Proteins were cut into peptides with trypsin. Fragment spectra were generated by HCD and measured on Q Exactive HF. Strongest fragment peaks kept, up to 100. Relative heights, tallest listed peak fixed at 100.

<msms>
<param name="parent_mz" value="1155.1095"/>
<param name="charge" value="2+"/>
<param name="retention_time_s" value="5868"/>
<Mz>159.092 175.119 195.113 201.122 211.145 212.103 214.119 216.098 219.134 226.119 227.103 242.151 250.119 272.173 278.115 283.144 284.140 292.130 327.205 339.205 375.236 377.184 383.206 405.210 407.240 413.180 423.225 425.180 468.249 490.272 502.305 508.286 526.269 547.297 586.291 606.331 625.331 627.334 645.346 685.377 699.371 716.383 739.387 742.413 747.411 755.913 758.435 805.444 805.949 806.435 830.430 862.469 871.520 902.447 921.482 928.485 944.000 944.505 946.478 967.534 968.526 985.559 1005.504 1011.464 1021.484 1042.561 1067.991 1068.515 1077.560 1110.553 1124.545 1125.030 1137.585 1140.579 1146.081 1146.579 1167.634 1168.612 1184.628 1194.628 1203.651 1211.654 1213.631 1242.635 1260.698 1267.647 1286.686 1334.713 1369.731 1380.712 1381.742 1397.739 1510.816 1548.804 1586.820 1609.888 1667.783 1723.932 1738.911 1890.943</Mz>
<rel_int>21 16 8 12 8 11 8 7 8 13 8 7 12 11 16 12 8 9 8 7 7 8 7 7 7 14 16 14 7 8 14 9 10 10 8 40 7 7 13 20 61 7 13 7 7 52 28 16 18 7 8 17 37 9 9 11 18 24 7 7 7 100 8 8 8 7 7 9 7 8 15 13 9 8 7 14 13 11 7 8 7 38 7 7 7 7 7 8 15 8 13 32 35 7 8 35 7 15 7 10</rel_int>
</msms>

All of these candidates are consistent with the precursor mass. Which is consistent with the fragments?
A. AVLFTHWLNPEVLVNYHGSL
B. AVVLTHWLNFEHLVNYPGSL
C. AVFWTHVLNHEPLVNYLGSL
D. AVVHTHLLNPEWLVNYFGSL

Candidate D. Matched b and y fragment ions: 2 for A, 2 for B, 1 for C and 20 for D.

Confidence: 99%
What each peak is:
- 159.092: imm(W)
- 201.122: y2-H2O
- 212.103: NP internal
- 214.119: VN internal
- 219.134: y2
- 227.103: PE internal
- 250.119: NY-CO internal
- 278.115: NY internal
- 292.130: FGS internal
- 327.205: LVN internal
- 377.184: VNY internal
- 405.210: y4-H2O
- 407.240: b4
- 413.180: PEW internal
- 423.225: y4
- 425.180: NYF internal
- 508.286: b5
- 526.269: PEWL internal
- 586.291: y5
- 606.331: b11(2+)
- 625.331: PEWLV internal
- 627.334: b6-H2O
- 645.346: b6
- 699.371: b12(2+)
- 755.913: b13(2+)
- 758.435: b7
- 805.444: b14(2+)
- 805.949: b14(2+) iso1
- 862.469: b15(2+)
- 871.520: b8
- 944.000: b16(2+)
- 944.505: b16(2+) iso1
- 968.526: b9-NH3
- 985.559: b9
- 1194.628: b11-NH3
- 1211.654: b11
- 1369.731: a12
- 1380.712: b12-NH3
- 1397.739: b12
- 1510.816: b13
- 1609.888: b14
- 1723.932: b15